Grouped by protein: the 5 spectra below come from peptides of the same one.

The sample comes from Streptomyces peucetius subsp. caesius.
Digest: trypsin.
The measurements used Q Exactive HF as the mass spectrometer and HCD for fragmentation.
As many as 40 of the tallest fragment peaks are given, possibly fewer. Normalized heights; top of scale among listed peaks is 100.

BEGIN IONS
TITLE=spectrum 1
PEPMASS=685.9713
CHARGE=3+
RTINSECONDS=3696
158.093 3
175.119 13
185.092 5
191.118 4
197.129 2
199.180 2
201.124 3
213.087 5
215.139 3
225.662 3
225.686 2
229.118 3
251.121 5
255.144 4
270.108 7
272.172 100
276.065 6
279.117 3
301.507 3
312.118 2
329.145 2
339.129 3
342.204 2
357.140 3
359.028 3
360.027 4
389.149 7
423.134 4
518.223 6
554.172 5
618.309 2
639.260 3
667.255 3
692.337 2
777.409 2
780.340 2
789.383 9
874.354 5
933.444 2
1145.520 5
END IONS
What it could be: {"MFC[+57.0215]DILMPDGSPSFADPR": 0.99}
Peak labels:
| m/z | ion |
|---|---|
| 158.093 | y1-NH3 |
| 175.119 | y1 |
| 185.092 | internal-SP |
| 201.124 | internal-DI-CO |
| 213.087 | internal-PD |
| 229.118 | internal-DI |
| 251.121 | a2 |
| 255.144 | y2-NH3 |
| 270.108 | internal-PDG |
| 272.172 | y2 |
| 276.065 | internal-C[+57.0215]D |
| 279.117 | b2 |
| 329.145 | internal-GSPS |
| 342.204 | internal-DIL |
| 357.140 | internal-PDGS |
| 389.149 | internal-C[+57.0215]DI |
| 423.134 | internal-FC[+57.0215]D |
| 518.223 | internal-PSFAD |
| 554.172 | b4 |
| 639.260 | a5 |
| 667.255 | b5 |
| 692.337 | y6 |
| 780.340 | b6 |
| 789.383 | y7 |
| 933.444 | y9 |
| 1145.520 | y11 |

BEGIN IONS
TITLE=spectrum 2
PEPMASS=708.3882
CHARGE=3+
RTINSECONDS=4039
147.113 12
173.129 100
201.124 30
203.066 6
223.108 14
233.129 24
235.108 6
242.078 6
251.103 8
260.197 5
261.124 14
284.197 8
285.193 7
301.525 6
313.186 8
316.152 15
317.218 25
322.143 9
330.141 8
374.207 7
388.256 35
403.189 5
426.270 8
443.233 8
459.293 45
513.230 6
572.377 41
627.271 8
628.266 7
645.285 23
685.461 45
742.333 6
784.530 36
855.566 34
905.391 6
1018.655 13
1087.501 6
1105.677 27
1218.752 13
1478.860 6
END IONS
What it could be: {"SLDSGANPYLSYAVLLAAGLK": 0.99}
Peak labels:
| m/z | ion |
|---|---|
| 147.113 | y1 |
| 173.129 | a2 |
| 201.124 | b2 |
| 203.066 | internal-DS |
| 223.108 | internal-SY-CO |
| 233.129 | internal-PY-CO |
| 235.108 | internal-YA |
| 251.103 | internal-SY |
| 260.197 | y2 |
| 261.124 | internal-PY |
| 284.197 | internal-AVL |
| 313.186 | internal-LAAG |
| 316.152 | b3 |
| 317.218 | y3 |
| 322.143 | internal-SYA |
| 330.141 | internal-SGAN |
| 374.207 | internal-PYL |
| 388.256 | y4 |
| 459.293 | y5 |
| 513.230 | b6-H2O |
| 572.377 | y6 |
| 627.271 | b7-H2O |
| 645.285 | b7 |
| 685.461 | y7 |
| 742.333 | b8 |
| 784.530 | y8 |
| 855.566 | y9 |
| 905.391 | b9 |
| 1087.501 | b11-H2O |
| 1218.752 | y12 |
| 1478.860 | y14 |

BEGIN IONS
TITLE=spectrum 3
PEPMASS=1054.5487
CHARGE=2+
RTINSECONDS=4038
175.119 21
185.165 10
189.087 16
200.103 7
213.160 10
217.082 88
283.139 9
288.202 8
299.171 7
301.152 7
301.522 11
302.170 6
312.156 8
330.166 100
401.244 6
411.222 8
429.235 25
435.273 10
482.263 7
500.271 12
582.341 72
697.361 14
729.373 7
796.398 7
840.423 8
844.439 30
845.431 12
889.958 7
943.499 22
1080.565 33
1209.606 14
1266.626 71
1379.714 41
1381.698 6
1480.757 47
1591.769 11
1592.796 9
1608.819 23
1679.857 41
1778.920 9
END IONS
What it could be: {"SELVAQTLGEHVFDFFLR": 0.99}
Peak labels:
| m/z | ion |
|---|---|
| 175.119 | y1 |
| 185.165 | internal-LV-CO |
| 189.087 | a2 |
| 200.103 | internal-AQ |
| 213.160 | internal-LV |
| 217.082 | b2 |
| 283.139 | internal-AQT-H2O |
| 288.202 | y2 |
| 299.171 | internal-VAQ |
| 301.152 | internal-AQT |
| 302.170 | a3 |
| 312.156 | b3-H2O |
| 330.166 | b3 |
| 411.222 | b4-H2O |
| 429.235 | b4 |
| 435.273 | y3 |
| 482.263 | b5-H2O |
| 500.271 | b5 |
| 582.341 | y4 |
| 697.361 | y5 |
| 729.373 | b7 |
| 796.398 | y13-NH3++ |
| 840.423 | y14++ |
| 844.439 | y6 |
| 889.958 | y15++ |
| 943.499 | y7 |
| 1080.565 | y8 |
| 1209.606 | y9 |
| 1266.626 | y10 |
| 1379.714 | y11 |
| 1480.757 | y12 |
| 1608.819 | y13 |
| 1679.857 | y14 |
| 1778.920 | y15 |

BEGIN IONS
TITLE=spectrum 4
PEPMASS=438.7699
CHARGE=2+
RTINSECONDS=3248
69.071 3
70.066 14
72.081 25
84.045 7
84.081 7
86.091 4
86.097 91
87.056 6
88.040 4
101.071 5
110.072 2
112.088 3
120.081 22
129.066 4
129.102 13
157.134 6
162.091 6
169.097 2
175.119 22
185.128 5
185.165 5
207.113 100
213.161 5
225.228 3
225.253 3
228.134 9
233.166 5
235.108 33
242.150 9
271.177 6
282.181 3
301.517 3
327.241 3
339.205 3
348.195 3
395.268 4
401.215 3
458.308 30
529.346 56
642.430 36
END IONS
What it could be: {"SFIAGLLR": 0.95}
Peak labels:
| m/z | ion |
|---|---|
| 86.097 | Imm-L/I |
| 101.071 | internal-AG-CO |
| 112.088 | Imm-R-NH3 |
| 120.081 | Imm-F |
| 129.066 | internal-AG |
| 157.134 | internal-IA-CO |
| 175.119 | y1 |
| 185.128 | internal-IA |
| 207.113 | a2 |
| 235.108 | b2 |
| 242.150 | internal-IAG |
| 271.177 | y2-NH3 |
| 348.195 | b3 |
| 401.215 | b4-H2O |
| 458.308 | y4 |
| 529.346 | y5 |
| 642.430 | y6 |

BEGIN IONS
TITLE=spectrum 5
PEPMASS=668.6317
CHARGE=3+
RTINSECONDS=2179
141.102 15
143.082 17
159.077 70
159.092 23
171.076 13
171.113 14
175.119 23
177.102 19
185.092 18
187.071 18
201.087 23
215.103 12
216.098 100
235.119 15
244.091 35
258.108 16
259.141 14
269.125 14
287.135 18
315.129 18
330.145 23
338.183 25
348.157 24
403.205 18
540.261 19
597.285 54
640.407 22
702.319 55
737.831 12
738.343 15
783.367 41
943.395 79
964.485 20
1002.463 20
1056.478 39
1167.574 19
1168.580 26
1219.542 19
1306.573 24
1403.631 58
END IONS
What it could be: {"SAGAGGEAPSYIC[+57.0215]WGHNNR": 0.99}
Peak labels:
| m/z | ion |
|---|---|
| 159.077 | b2 |
| 159.092 | Imm-W |
| 175.119 | y1 |
| 185.092 | internal-PS |
| 187.071 | internal-GE |
| 201.087 | internal-EA |
| 216.098 | b3 |
| 244.091 | internal-GGE |
| 258.108 | internal-GEA |
| 259.141 | a4 |
| 269.125 | b4-H2O |
| 287.135 | b4 |
| 315.129 | internal-AGGE |
| 330.145 | internal-PSY-H2O |
| 348.157 | internal-PSY |
| 403.205 | y3 |
| 540.261 | y4 |
| 597.285 | y5 |
| 702.319 | y11++ |
| 737.831 | y12++ |
| 783.367 | y6 |
| 943.395 | y7 |
| 1056.478 | y8 |
| 1219.542 | y9 |
| 1306.573 | y10 |
| 1403.631 | y11 |

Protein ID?
Glutamine synthetase family protein (OGH68_09860, A0ABY6I7N5).

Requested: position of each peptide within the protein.
MFCDILMPDGSPSFADPR (91-108), SFIAGLLR (271-278), SAGAGGEAPSYICWGHNNR (304-322), SLDSGANPYLSYAVLLAAGLK (345-365), SELVAQTLGEHVFDFFLR (411-428).

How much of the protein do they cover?
19%, that is 84 of 453 residues.